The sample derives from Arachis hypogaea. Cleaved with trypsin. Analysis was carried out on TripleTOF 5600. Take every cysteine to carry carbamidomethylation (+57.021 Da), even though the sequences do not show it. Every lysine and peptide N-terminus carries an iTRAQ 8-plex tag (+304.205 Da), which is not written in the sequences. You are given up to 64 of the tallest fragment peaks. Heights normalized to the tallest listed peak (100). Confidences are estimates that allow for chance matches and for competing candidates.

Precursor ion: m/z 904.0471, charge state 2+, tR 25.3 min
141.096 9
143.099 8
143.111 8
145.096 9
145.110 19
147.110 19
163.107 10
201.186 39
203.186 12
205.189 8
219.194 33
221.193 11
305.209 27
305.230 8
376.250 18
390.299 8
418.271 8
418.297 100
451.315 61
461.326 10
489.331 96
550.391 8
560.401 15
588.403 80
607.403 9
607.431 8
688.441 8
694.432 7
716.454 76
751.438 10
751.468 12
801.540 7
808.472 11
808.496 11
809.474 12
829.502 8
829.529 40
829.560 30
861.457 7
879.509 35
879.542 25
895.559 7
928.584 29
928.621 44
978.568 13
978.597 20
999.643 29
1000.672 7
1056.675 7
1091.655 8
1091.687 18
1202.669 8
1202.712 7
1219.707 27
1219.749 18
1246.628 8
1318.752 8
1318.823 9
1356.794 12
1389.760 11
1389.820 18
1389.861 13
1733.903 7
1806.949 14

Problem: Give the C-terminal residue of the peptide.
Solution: Lysine [K].

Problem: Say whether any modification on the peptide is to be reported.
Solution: No, nothing to report.

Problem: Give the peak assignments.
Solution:
451.315 y1 +K
550.391 y2 +V
607.403 y3 +G
694.432 y4 +S
751.468 y5 +G
808.472 y6 +G
879.509 y7 +A
978.597 y8 +V
1091.687 y9 +L
1219.749 y10 +Q
1318.823 y11 +V
1389.820 y12 +A
418.297 b1 +L
489.331 b2 +A
588.403 b3 +V
716.454 b4 +Q
829.560 b5 +L
928.621 b6 +V
999.643 b7 +A
1056.675 b8 +G
1356.794 b12
1202.712 y10-NH3
390.299 a1
461.326 a2
560.401 a3
801.540 a5
895.559 parent-NH3++
305.209 cleaved tag

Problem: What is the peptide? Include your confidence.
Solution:
1. LAVQLVAGGSGVK (prob. 99%)